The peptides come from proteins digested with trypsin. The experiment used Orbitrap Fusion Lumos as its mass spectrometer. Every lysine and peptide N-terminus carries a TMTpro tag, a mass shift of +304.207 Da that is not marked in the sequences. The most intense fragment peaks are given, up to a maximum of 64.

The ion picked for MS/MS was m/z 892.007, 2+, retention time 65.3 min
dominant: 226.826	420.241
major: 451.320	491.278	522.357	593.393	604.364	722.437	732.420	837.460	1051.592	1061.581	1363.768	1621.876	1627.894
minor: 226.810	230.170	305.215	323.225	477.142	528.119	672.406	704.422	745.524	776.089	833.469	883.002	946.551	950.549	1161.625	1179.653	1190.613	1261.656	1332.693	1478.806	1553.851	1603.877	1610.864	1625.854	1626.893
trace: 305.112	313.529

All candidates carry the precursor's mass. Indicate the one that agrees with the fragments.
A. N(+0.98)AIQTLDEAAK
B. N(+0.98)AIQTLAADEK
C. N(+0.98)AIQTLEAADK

(A)
Tally of matched b and y ions: 19 for A, 13 for B and 13 for C.

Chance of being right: 99%
Identified fragments:
ion	m/z
b1	420.241
y1	451.320
y10	1363.768
b2	491.278
b3	604.364
y2	522.357
y5	837.460
y4	722.437
y3	593.393
b4	732.420
b7	1061.581
y7	1051.592
cleaved tag	305.215
b8	1190.613
b10	1332.693
y8	1179.653
b9	1261.656
y6	950.549
y4-18	704.422
b5	833.469
b6	946.551
precursor-18^2+	883.002